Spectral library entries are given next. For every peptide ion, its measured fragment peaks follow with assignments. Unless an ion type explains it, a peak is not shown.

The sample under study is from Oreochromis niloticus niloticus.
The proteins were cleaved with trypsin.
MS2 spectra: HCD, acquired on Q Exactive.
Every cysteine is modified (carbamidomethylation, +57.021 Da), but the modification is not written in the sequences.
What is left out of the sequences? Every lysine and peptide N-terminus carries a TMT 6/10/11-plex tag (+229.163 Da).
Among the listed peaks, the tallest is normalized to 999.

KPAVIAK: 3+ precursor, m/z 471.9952
230.1699 999 cleaved tag
268.1653 126 int(PAV)
294.2173 243 b1++
342.7434 45 b2++
376.2753 216 y1
378.2621 222 b3++
381.2482 27 int(PAVI)
427.7965 218 b4++
429.3018 68 y2-H2O
447.3125 349 y2
484.3386 90 b5++
519.8573 40 b6++
559.4326 56 a1
560.3968 235 y3
587.4275 133 b1
659.4653 91 y4
730.4998 56 y5
755.5182 38 b3
827.5538 353 y6
854.5834 47 b4
967.6671 25 b5
Est. probability: 0.99

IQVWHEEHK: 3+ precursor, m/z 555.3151
101.0712 23 Q immonium
102.0552 18 E immonium
110.0714 999 H immonium
159.0914 295 W immonium
230.1698 401 cleaved tag
239.1135 30 int(HE-CO)
249.0979 41 int(HE-H2O)
257.1706 109 y2++
267.1083 80 int(HE)
312.6866 38 y3-H2O++
315.2589 50 a1
324.1440 19 int(WH)
343.2536 114 b1
376.2751 283 y1
377.2081 38 y4-H2O++
378.1407 41 int(HEE-H2O)
386.2132 19 y4++
396.1512 28 int(HEE)
447.2628 54 b5++
454.7421 66 y5++
471.3125 305 b2
511.7849 47 b6++
513.3341 198 y2
542.3859 100 a3
570.3809 298 b3
576.3058 35 b7++
624.3666 41 y3-H2O
642.3768 111 y3
728.4662 45 a4
753.4039 23 y4-H2O
756.4602 188 b4
771.4194 100 y4
893.5182 20 b5
908.4757 48 y5
Est. probability: 0.99

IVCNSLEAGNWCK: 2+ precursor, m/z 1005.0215
159.0921 29 W immonium
230.1705 999 cleaved tag
315.2598 214 a1
343.2549 367 b1
376.2766 301 y1
442.3245 159 b2
536.3080 121 y2
602.3547 103 b3
716.3986 86 b4
722.3862 43 y3
803.4311 102 b5
836.4289 30 y4
893.4441 133 y5
916.5111 30 b6
964.4848 159 y6
996.5084 95 precursor-NH3++
1045.5544 100 b7
1093.5223 41 y7
1116.5868 101 b8
1173.6083 29 b9
1293.6478 29 y9
1567.7086 75 y11
1666.7783 36 y12
Est. probability: 0.99